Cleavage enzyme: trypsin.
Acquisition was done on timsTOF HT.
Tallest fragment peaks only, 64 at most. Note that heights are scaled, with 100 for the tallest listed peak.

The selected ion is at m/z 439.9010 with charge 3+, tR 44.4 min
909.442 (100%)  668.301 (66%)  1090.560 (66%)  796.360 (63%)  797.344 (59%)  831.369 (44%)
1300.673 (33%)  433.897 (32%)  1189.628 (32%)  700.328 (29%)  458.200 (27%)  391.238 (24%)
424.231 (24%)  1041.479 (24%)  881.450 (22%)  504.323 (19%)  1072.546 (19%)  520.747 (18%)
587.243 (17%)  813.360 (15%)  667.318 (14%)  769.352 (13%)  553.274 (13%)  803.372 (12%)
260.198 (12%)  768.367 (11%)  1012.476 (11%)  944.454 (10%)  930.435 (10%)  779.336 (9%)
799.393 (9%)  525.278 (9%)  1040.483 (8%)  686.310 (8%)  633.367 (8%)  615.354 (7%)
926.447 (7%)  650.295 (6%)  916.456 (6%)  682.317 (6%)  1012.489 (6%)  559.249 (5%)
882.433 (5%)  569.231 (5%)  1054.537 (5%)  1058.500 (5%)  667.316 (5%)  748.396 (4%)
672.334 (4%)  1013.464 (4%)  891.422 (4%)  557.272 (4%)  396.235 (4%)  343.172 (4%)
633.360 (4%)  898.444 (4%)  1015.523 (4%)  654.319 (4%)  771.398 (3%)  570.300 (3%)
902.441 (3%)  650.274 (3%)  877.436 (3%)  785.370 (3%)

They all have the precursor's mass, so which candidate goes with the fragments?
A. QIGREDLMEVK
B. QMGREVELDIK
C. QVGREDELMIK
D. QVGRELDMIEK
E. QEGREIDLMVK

Answer: C, QVGREDELMIK.

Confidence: 0.99
Fragment assignments: y2 (260.20); b6++ (343.17); y3 (391.24); b4-NH3 (424.23); prec-H2O+++ (433.90); internal GRED (458.20); y4 (504.32); b9-H2O++ (520.75); b5-NH3 (553.27); b5 (570.30); y5-H2O (615.35); y5 (633.37); b6-H2O (667.32); b6-NH3 (668.30); y6 (748.40); b7-H2O (796.36); b7-NH3 (797.34); y7 (877.44); b8-H2O (909.44); y8-H2O (1015.52); b9-H2O (1040.48); b9-NH3 (1041.48); b9 (1058.50); y9-H2O (1072.55); y9 (1090.56); y10 (1189.63)